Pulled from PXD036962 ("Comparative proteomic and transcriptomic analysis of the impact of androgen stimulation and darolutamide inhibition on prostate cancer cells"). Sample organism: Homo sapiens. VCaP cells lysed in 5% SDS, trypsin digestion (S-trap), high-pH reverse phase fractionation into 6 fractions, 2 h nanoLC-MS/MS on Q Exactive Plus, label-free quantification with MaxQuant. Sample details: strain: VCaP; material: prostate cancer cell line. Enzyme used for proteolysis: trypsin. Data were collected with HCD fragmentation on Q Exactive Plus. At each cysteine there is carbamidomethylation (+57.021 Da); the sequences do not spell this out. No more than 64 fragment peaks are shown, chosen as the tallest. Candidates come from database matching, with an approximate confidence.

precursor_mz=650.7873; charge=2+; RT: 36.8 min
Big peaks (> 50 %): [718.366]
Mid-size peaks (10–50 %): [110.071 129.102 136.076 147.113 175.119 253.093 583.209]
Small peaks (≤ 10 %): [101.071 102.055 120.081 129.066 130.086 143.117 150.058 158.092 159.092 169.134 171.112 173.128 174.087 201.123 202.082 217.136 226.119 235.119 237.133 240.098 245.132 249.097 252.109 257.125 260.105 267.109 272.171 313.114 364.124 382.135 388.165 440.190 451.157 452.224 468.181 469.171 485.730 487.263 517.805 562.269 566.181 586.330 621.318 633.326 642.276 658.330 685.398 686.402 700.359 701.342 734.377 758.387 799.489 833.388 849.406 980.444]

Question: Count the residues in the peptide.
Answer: Number of residues: 10.

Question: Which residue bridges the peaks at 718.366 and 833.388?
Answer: Observed 115.022, residue mass 115.027, matched to aspartate (D).

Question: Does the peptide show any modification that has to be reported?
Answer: No, nothing to report.

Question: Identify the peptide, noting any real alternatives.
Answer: NSEHDPPYWR
Confidence: 0.99

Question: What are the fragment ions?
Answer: 718.366 (y5), 110.071 (H immonium), 175.119 (y1), 253.093 (internal HD), 583.209 (b5), 136.076 (Y immonium), 485.730 (y7(2+)), 621.318 (y4), 267.109 (internal EH), 102.055 (E immonium), 566.181 (b5-NH3), 701.342 (y5-NH3), 364.124 (internal EHD-H2O), 202.082 (b2), 382.135 (internal EHD), 468.181 (b4), 833.388 (y6), 642.276 (p-NH3(2+)), 440.190 (a4), 451.157 (b4-NH3), 159.092 (W immonium), 158.092 (y1-NH3), 249.097 (internal EH-H2O), 313.114 (b3-H2O), 174.087 (a2)